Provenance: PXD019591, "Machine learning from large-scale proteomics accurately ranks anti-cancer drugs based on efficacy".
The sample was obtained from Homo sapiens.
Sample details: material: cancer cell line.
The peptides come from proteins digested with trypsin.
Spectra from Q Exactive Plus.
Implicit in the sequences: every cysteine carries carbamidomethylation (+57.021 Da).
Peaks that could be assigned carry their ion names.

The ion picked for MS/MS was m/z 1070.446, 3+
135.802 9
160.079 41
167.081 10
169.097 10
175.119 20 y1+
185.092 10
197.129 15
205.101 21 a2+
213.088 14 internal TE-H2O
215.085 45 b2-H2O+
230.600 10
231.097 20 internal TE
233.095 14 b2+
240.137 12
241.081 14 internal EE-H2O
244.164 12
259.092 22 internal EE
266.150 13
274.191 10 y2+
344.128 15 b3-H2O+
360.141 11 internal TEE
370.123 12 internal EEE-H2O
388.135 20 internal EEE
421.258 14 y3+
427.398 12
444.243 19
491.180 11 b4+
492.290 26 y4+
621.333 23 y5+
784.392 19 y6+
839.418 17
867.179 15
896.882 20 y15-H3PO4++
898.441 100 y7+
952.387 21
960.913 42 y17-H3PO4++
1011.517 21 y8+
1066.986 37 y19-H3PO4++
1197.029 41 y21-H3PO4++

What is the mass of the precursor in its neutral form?
3208.316 Da, the result of (m/z minus 1.00728) times 3.

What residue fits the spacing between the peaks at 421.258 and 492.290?
Peak-to-peak difference 71.032; matches alanine (A), residue mass 71.037.

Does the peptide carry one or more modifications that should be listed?
Yes, record phosphorylation on S16.

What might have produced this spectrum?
{"MTEEEVEMLVAGHEDS[+79.9663]NGCINYEAFVR": "99%"}

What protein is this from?
Myosin light polypeptide 6 (MYL6, P60660), residues 120 to 146.

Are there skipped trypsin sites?
None present.

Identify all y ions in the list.
y1, y2, y3, y4, y5, y6, y7 and y8.

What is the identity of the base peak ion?
The signal at m/z 898.441 is annotated y7+: the last 7 residues (NYEAFVR), charge 1+.